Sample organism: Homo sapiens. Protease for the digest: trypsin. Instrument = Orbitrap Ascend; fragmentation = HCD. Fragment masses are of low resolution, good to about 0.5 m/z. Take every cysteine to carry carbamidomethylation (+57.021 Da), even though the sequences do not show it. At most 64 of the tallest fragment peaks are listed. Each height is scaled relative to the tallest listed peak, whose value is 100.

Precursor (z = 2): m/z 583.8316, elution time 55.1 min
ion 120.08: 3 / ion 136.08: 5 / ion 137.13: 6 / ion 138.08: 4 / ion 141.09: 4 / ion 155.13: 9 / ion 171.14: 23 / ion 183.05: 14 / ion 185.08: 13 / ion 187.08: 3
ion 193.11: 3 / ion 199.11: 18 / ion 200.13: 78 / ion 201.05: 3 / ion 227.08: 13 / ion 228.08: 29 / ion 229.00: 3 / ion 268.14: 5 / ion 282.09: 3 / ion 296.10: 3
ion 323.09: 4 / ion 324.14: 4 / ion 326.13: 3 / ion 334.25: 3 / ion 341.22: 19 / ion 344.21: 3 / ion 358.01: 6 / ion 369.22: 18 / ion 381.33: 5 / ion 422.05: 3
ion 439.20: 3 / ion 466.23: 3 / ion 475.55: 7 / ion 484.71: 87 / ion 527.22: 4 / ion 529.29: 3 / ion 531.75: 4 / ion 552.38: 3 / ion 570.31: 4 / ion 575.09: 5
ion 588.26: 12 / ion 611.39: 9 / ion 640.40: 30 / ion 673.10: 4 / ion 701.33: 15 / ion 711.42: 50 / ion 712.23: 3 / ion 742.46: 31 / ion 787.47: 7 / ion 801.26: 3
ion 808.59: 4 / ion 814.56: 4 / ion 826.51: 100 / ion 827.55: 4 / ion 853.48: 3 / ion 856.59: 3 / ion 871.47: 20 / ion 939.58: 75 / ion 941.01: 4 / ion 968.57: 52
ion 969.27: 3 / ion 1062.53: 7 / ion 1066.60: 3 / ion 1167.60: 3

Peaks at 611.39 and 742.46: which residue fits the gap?
It works out to 131.07, which fits methionine (M) (residue mass 131.04).

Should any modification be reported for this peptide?
Modified: yes (a heavy SILAC label on K10).

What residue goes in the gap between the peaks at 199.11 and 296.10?
Peak-to-peak difference 96.99; matches proline (P), residue mass 97.05.

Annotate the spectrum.
mz,ion
155.13,y1 +K[+8.0142]
381.33,y3 +IL
611.39,y5 +TE
742.46,y6 +M
871.47,y7 +E
968.57,y8 +P
484.71,y8(2+)
199.11,b2 +VV
296.10,b3 +P
137.13,y1-18
853.48,y7-18
171.14,a2

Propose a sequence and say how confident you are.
{"VVPEMTEILK[+8.0142]": "99%"}

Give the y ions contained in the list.
y1, y3, y5, y6, y7 and y8.

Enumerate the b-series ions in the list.
b2 and b3.

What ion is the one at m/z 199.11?
m/z 199.11: b2, the first 2 residues (VV), charge 1+.

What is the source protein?
Electron transfer flavoprotein subunit alpha, mitochondrial (ETFA, P13804), residues 322 to 331.